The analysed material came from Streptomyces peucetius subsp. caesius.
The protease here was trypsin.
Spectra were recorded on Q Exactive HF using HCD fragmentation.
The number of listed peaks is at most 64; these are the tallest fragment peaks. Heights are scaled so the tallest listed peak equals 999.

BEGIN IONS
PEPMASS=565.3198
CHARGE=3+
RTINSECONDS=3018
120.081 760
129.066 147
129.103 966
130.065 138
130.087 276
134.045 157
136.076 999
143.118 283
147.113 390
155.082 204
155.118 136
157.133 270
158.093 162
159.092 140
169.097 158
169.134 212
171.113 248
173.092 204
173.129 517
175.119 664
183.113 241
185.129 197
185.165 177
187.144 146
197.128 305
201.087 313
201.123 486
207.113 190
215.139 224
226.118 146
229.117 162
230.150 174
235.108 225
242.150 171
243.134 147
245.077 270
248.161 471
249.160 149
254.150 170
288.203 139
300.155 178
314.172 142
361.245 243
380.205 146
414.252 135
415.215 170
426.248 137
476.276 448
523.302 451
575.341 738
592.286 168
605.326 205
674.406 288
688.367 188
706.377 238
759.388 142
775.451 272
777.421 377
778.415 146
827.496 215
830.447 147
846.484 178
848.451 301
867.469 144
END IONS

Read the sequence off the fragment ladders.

Given a precursor m/z of 565.3198 and a charge of 3+, the neutral mass equals 1692.938 Da.

y fragments, read from the C-terminus, starting with one water and one proton (19.018):
y1 147.113: +128.095 = K
y2 248.161: +101.048 = T
y3 361.245: +113.084 = L/I
y4 476.276: +115.031 = D
y5 575.341: +99.065 = V
y6 674.406: +99.065 = V
y7 775.451: +101.045 = T
y8 846.484: +71.033 = A
What remains between the final y ion and the whole peptide (MH+)? 847.46 = a gap, not read here

With a proton (1.007) as the starting point, the b ladder from the N-terminus reads:
b? 605.326: +604.319 = a gap, not read here
b? 706.377: +101.051 = T
b? 777.421: +71.044 = A
b? 848.451: +71.030 = A

Partial sequence: {604.319}TAAATVVDLTK. L stands for leucine or isoleucine, which have the same mass.

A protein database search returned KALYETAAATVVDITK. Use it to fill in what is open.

- KALYE: calculated 604.322, observed 604.319
The whole peptide comes to 1692.930 Da, against 1692.938 measured.

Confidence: 99%
Peak assignments:
y1: 147.11
y2: 248.16
y3: 361.25
y4: 476.28
y5: 575.34
y6: 674.41
y7: 775.45
y8: 846.48
b5: 605.33
b6: 706.38
b7: 777.42
b8: 848.45
y1-H2O: 129.10
y1-NH3: 130.09
y2-H2O: 230.15
b2-NH3: 183.11
b6-H2O: 688.37
b7-H2O++: 380.21
b8-H2O: 830.45
int(VVD): 314.17
int(TVVD): 415.22
Imm-Y: 136.08